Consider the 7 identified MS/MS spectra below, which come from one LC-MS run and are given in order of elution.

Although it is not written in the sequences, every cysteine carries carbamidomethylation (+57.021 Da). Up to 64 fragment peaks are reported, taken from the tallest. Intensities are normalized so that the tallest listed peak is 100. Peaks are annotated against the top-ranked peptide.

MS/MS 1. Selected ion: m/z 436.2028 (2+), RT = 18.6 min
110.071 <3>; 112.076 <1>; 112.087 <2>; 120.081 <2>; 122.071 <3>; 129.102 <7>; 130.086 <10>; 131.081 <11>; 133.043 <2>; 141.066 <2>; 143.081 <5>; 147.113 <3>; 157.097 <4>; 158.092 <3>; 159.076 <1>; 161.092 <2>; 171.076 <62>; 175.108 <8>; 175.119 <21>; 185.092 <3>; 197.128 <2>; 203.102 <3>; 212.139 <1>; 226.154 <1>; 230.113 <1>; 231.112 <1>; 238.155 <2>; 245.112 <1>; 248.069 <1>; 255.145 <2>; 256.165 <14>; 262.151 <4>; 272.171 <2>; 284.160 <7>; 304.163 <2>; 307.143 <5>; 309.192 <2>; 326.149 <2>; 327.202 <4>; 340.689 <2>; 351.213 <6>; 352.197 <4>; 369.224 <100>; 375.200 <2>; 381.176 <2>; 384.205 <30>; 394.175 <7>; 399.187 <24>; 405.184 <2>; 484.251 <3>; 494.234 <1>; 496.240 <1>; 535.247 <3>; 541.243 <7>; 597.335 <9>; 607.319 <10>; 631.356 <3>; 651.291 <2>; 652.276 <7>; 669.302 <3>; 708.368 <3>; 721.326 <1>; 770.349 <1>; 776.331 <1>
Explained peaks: y1+ +K at 147.11 | y2+ +C at 307.14 | y3+ +S at 394.18 | y4+ +F at 541.24 | y5+ +Q at 669.30 | y6+ +T at 770.35 | b2+ +TT at 203.10 | y1-H2O+ at 129.10 | y1-NH3+ at 130.09 | y5-H2O+ at 651.29 | y5-NH3+ at 652.28 | y5-H2O++ at 326.15 | b2-H2O+ at 185.09 | a2+ at 175.11 | F immonium at 120.08 | C(cam) immonium at 133.04
Proposed peptide: TTQFSCK
Assignment confidence: 90%
Modified residues: only the fixed ones
Chemical formula: C36H58N10O13S
Error: +0.6 ppm
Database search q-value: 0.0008

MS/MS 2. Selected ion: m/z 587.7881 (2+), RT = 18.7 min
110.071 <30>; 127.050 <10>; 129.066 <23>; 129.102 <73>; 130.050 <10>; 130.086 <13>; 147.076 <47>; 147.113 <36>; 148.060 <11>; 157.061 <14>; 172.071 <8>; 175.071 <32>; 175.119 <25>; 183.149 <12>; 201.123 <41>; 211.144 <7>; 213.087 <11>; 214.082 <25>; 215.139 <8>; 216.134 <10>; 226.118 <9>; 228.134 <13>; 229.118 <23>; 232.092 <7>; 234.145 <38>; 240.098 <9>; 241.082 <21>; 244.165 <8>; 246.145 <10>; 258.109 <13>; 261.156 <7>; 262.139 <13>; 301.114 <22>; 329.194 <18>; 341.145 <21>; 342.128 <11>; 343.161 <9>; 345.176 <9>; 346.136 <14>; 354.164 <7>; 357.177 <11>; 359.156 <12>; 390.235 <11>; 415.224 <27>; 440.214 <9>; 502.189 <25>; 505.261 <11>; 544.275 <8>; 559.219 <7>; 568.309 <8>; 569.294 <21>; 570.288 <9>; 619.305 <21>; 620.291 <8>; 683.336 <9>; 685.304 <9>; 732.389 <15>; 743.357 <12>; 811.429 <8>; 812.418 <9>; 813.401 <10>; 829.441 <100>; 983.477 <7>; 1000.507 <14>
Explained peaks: y1+ +K at 147.11 | y2+ +D at 262.14 | y3+ +K at 390.24 | y4+ +D at 505.26 | y5+ +N at 619.31 | y6+ +L at 732.39 | y7+ +P at 829.44 | y7++ at 415.22 | y9+ +GN at 1000.51 | y10++ +S at 544.28 | b2+ +SS at 175.07 | b3+ +G at 232.09 | b4+ +N at 346.14 | y1-H2O+ at 129.10 | y1-NH3+ at 130.09 | y7-H2O+ at 811.43 | y7-NH3+ at 812.42 | y9-NH3+ at 983.48 | b2-H2O+ at 157.06 | b3-H2O+ at 214.08 | a2+ at 147.08 | int(LND) at 343.16 | int(DKD) at 359.16 | int(PLND) at 440.21 | int(PLNDK) at 568.31 | int(PLNDKD) at 683.34
Proposed peptide: SSGNPLNDKDK
Assignment confidence: 99%
Modified residues: none
Chemical formula: C47H79N15O20
Error: -0.8 ppm
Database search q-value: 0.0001

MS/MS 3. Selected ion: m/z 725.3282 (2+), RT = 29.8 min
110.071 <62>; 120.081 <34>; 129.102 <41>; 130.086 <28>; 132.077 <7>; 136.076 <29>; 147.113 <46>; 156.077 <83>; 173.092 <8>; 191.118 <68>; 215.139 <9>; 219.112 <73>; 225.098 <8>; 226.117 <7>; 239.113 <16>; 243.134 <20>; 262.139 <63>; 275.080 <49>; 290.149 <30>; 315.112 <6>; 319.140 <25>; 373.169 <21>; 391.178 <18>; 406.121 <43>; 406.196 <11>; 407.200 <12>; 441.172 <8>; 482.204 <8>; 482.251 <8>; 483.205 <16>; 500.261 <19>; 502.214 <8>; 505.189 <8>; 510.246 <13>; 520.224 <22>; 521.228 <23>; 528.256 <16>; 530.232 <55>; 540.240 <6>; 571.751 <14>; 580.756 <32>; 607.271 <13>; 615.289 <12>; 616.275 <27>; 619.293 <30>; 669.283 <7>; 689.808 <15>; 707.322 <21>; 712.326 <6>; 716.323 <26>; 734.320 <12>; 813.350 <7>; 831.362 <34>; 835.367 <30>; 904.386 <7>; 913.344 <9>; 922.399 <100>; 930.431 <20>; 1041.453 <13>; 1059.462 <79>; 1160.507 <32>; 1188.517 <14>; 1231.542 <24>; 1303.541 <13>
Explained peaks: y1+ +K at 147.11 | y2+ +D at 262.14 | y3+ +E at 391.18 | y4+ +E at 520.22 | y5+ +V at 619.29 | y6+ +D at 734.32 | y7+ +T at 835.37 | y8+ +S at 922.40 | y10+ +TH at 1160.51 | y10++ at 580.76 | y11+ +A at 1231.54 | y11++ at 616.28 | y12++ +F at 689.81 | b2+ +AF at 219.11 | b3+ +A at 290.15 | b5+ +TH at 528.26 | b6+ +S at 615.29 | b8+ +TD at 831.36 | b9+ +V at 930.43 | b11+ +EE at 1188.52 | b12+ +D at 1303.54 | y1-H2O+ at 129.10 | y1-NH3+ at 130.09 | y3-H2O+ at 373.17 | y4-H2O+ at 502.21 | y8-H2O+ at 904.39 | y10-H2O++ at 571.75 | y11-H2O++ at 607.27 | b5-H2O+ at 510.25 | b8-H2O+ at 813.35 | b10-H2O+ at 1041.45 | a2+ at 191.12 | a5+ at 500.26 | int(AT) at 173.09 | int(HS) at 225.10 | int(TH) at 239.11 | int(HSTD) at 441.17 | H immonium at 110.07 | F immonium at 120.08
Proposed peptide: AFATHSTDVEEDK
Assignment confidence: 99%
Modified residues: none
Chemical formula: C61H92N16O25
Error: -0.1 ppm
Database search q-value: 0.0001

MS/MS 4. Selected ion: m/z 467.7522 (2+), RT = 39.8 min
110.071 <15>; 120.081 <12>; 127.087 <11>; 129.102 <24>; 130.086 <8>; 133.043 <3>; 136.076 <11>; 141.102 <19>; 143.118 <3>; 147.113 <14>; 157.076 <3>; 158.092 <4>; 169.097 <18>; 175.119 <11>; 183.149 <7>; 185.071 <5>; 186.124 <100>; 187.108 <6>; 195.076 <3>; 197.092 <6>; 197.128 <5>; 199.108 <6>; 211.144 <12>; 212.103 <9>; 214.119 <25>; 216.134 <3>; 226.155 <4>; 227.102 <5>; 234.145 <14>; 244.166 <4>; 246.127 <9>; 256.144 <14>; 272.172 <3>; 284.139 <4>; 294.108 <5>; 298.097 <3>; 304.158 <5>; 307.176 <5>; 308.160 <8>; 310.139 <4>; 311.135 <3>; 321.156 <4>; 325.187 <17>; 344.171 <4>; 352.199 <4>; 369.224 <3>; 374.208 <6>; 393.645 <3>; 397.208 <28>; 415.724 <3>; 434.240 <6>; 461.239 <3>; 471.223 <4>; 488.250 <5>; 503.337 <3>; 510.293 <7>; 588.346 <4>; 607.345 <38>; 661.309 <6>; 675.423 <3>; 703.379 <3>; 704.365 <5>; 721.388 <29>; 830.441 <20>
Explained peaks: y1+ +K at 147.11 | y2+ +S at 234.15 | y3+ +Y at 397.21 | y4+ +L at 510.29 | y5+ +P at 607.35 | y6+ +N at 721.39 | b2+ +NV at 214.12 | y1-H2O+ at 129.10 | y1-NH3+ at 130.09 | y2-H2O+ at 216.13 | y6-H2O+ at 703.38 | y6-NH3+ at 704.37 | b2-NH3+ at 197.09 | b3-NH3+ at 311.14 | a2+ at 186.12 | int(PL-CO) at 183.15 | int(PL) at 211.14 | int(NP) at 212.10 | int(NPL) at 325.19 | int(PLY) at 374.21 | int(PLYS) at 461.24 | int(NPLY) at 488.25 | Y immonium at 136.08
Proposed peptide: NVNPLYSK
Assignment confidence: 99%
Modified residues: none
Chemical formula: C42H67N11O13
Error: -2.3 ppm
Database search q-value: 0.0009

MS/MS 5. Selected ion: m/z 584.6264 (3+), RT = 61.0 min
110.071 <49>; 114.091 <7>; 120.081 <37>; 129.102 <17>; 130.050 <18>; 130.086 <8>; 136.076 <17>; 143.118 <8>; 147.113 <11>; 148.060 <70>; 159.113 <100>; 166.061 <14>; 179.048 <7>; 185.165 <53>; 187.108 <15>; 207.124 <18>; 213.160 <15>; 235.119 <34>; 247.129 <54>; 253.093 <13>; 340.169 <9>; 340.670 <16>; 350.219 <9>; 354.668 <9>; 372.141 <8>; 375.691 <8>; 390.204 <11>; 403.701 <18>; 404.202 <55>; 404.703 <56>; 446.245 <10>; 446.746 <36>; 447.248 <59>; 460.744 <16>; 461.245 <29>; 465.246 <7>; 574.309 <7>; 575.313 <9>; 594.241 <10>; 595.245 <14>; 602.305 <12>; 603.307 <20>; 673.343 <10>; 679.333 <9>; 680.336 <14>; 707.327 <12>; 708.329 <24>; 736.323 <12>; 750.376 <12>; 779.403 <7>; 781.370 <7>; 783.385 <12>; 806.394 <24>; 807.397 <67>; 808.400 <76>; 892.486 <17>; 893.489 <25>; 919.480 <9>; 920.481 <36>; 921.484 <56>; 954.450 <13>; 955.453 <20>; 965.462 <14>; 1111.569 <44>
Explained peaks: y1+ +K at 147.11 | y8+ at 1111.57 | y10++ +PH at 673.34 | y12++ +GY at 783.39 | b2+ +SV at 187.11 | y1-H2O+ at 129.10 | y1-NH3+ at 130.09 | a2+ at 159.11 | H immonium at 110.07 | Y immonium at 136.08
Proposed peptide: SVGYPHPEWTWHKK
Assignment confidence: 90%
Modified residues: none
Chemical formula: C84H114N22O20
Error: -0.3 ppm
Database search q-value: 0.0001

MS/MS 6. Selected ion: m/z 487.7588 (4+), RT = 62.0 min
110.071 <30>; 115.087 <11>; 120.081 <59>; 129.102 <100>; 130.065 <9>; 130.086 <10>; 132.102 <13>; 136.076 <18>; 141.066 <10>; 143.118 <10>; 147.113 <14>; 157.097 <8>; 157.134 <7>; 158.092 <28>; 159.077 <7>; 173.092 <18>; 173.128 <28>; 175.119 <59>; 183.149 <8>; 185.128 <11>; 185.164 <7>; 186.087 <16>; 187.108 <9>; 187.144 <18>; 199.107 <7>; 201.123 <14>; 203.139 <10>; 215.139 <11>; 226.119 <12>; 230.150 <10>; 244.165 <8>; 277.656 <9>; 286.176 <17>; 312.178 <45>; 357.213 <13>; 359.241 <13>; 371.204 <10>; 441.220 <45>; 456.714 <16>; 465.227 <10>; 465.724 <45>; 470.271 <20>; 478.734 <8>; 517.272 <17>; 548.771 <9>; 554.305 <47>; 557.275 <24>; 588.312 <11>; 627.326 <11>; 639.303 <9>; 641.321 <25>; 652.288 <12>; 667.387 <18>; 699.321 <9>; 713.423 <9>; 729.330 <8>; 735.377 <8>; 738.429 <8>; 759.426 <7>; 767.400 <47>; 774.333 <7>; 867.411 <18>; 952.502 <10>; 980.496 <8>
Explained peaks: y1+ +R at 175.12 | y2+ +H at 312.18 | y3+ +E at 441.22 | y4+ +L at 554.31 | y4++ at 277.66 | y5+ +L at 667.39 | y6+ +A at 738.43 | y13++ at 767.40 | y15+++ +TK at 588.31 | b2+ +NA at 186.09 | b10++ at 557.28 | b12++ +PA at 641.32 | a2+ at 158.09 | int(GPA) at 226.12 | int(PSRDWG) at 699.32 | H immonium at 110.07
Proposed peptide: NATKPSRDWGPALLEHR
Assignment confidence: 99%
Modified residues: none
Chemical formula: C85H134N28O25
Error: -0.7 ppm
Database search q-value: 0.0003

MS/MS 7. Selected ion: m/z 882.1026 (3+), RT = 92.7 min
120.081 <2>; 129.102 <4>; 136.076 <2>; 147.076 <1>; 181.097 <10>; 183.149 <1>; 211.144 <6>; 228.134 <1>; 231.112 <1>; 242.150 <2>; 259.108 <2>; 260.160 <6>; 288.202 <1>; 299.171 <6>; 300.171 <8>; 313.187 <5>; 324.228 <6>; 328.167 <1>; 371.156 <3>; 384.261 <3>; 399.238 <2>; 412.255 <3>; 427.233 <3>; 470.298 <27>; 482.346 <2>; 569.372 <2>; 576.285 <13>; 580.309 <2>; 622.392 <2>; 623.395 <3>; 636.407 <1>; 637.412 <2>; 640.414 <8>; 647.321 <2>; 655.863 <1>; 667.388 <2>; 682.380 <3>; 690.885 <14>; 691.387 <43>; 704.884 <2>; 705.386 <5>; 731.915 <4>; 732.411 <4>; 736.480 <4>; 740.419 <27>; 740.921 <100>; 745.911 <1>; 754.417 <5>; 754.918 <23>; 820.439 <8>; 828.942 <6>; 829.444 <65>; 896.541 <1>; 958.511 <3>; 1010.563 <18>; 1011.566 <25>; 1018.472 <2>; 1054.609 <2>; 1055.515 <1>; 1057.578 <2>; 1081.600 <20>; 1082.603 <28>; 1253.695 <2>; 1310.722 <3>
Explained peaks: y2+ +LR at 288.20 | y4+ +YE at 580.31 | y7+ +QHI at 958.51 | y8+ +V at 1057.58 | y10+ +PV at 1253.70 | y11+ +G at 1310.72 | y11++ at 655.86 | y18++ at 1055.52 | y3-H2O+ at 399.24 | Y immonium at 136.08
Proposed peptide: YKENPETEEDVGPVVQHIYELR
Assignment confidence: 90%
Modified residues: none
Chemical formula: C117H178N30O40
Error: +1.6 ppm
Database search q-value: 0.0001

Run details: The analysed material came from Bos taurus. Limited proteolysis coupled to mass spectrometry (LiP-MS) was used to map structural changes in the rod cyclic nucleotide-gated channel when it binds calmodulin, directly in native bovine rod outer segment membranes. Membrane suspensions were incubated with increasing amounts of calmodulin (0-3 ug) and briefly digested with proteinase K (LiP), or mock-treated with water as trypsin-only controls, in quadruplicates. Sample details: material: rod outer segment membranes. For digestion, trypsin was used. The measurements used Orbitrap Exploris 480 as the mass spectrometer and HCD for fragmentation.